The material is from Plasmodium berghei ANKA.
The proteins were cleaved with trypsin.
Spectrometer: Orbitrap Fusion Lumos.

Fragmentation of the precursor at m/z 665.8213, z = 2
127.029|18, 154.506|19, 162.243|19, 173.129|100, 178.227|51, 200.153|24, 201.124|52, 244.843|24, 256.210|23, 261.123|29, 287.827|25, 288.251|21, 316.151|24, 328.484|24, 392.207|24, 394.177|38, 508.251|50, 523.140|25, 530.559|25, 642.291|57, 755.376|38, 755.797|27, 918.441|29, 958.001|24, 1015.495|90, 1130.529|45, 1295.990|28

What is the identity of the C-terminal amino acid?
K, that is, lysine.

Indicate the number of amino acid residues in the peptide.
It has 11 residues.

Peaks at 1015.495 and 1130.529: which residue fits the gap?
The peaks are 115.034 apart, matching aspartate (D) with residue mass 115.027.

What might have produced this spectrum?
{"SLDPYLTFC[+57.0215]SK": 0.99}

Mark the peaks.
394.177 = y3; 642.291 = y5; 755.376 = y6; 918.441 = y7; 1015.495 = y8; 508.251 = y8(2+); 1130.529 = y9; 201.124 = b2; 316.151 = b3; 173.129 = a2; 261.123 = int PY

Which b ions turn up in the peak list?
b2 and b3.